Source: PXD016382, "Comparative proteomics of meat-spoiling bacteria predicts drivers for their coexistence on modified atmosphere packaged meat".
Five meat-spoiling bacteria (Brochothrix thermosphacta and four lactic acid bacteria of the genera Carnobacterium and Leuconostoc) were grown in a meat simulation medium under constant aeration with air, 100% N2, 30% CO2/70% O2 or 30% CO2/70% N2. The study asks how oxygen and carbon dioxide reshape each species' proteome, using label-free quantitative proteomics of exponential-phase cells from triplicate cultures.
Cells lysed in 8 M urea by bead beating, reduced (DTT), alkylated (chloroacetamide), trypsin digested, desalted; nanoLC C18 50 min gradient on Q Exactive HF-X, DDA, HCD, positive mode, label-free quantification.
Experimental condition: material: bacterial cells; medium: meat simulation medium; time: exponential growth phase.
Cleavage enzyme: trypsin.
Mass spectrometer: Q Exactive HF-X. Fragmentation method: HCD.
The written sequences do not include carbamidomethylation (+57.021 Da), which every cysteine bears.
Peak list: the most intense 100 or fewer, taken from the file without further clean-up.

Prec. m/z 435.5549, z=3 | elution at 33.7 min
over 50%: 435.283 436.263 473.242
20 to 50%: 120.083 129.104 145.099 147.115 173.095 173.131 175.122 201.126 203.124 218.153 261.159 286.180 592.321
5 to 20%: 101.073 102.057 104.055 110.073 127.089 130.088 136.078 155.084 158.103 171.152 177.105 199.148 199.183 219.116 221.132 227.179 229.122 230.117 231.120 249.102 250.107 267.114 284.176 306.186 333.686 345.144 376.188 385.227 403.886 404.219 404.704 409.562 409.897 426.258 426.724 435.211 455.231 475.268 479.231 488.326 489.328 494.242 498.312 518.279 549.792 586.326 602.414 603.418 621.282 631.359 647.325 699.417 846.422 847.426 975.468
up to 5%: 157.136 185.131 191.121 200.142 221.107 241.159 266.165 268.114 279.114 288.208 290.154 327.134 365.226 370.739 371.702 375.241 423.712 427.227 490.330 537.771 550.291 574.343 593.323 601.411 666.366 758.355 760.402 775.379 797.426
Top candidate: MVVEAQESFHK
ID confidence: 99%
Mods: none | Chemical formula: C57H89N15O18S | Theoretical neutral mass: 1303.6231 Da | Matched intensity: 26% | Bond coverage: 8 of 10 | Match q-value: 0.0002 | Source protein: Glutamyl-tRNA reductase (hemA, A0A1D2KTM0) | Protein positions: 321-331 | Organism: Brochothrix thermosphacta | Precursor neutral mass: 1303.643 Da | Residues whose order the peaks leave open: M1-V2, S8-F9
Matched peaks:
101.073 Q immonium
102.057 E immonium
104.055 M immonium
110.073 H immonium
120.083 F immonium
129.104 y1-H2O
130.088 y1-NH3
147.115 y1
203.124 a2
231.120 b2
266.165 y2-H2O
284.176 y2
327.134 internal-QES-H2O
345.144 internal-QES
423.712 y7 2+
479.231 y8-H2O 2+
518.279 y4
537.771 y9 2+
647.325 y5
758.355 y6-NH3
775.379 y6
846.422 y7
847.426 y7 isotope
975.468 y8